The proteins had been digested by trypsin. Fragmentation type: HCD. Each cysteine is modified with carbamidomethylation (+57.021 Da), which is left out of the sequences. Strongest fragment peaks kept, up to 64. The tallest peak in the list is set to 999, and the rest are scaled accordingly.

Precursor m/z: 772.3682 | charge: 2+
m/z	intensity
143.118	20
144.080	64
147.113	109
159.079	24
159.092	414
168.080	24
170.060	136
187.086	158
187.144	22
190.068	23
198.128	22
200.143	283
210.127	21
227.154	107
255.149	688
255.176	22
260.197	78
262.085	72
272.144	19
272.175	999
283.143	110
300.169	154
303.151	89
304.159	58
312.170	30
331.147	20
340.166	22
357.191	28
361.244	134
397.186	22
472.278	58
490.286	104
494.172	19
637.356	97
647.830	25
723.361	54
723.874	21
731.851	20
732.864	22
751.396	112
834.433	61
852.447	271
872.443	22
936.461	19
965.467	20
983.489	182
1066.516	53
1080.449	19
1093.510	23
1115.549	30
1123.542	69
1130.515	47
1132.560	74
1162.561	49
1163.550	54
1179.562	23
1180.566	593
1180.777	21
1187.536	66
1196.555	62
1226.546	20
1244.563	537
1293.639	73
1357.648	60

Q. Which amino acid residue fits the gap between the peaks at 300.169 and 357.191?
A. Gap of 57.022 observed, consistent with residue mass 57.021 for glycine (G).

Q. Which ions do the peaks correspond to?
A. 147.113 (y1); 159.092 (W immonium); 260.197 (y2); 262.085 (internal-GGM[Oxidation]); 272.175 (a2); 300.169 (b2); 357.191 (b3); 361.244 (y3); 472.278 (y4-H2O); 490.286 (y4); 494.172 (internal-M[Oxidation]MTN); 637.356 (y5); 751.396 (y6); 834.433 (y7-H2O); 852.447 (y7); 965.467 (y8-H2O); 983.489 (y8); 1066.516 (y9-CH4SO); 1123.542 (y10-CH4SO); 1130.515 (y9); 1180.566 (y11-CH4SO); 1187.536 (y10); 1226.546 (y11-H2O); 1244.563 (y11); 1357.648 (y12)

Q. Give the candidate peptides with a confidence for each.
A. {"WLGGM[Oxidation]MTNFETIK": "99%"}

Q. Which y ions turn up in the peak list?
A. y1, y2, y3, y4, y5, y6, y7, y8, y9, y10, y11 and y12.